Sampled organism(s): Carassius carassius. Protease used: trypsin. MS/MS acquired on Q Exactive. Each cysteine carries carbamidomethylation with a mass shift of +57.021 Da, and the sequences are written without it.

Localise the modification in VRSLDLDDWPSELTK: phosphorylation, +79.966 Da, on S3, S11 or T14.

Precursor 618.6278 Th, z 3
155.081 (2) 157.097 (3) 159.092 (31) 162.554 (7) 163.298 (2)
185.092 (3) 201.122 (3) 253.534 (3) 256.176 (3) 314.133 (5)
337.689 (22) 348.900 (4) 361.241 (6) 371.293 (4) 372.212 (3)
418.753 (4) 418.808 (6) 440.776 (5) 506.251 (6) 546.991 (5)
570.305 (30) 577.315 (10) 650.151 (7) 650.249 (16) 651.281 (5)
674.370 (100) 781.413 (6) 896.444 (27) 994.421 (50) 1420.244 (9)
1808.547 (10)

The modified residue is S3: VRS(ph)LDLDDWPSELTK. Ion evidence (y6 2+ at 337.689, y6 at 674.370 and b8 at 994.421) fits S3, not S11. Agreement with y6 2+ at 337.689, y6 at 674.370 and b8 at 994.421 is found for S3 but not for T14.

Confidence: 0.99
Fragment annotation: y6 (674.370) | b8 (994.421) | imm(W) (159.092) | b8-H3PO4 (896.444) | y6 2+ (337.689) | y5 (577.315) | y3 (361.241) | b7-H3PO4 (781.413) | b5 (651.281) | internal PSE (314.133) | b2 (256.176) | internal PS (185.092) | internal PS-CO (157.097)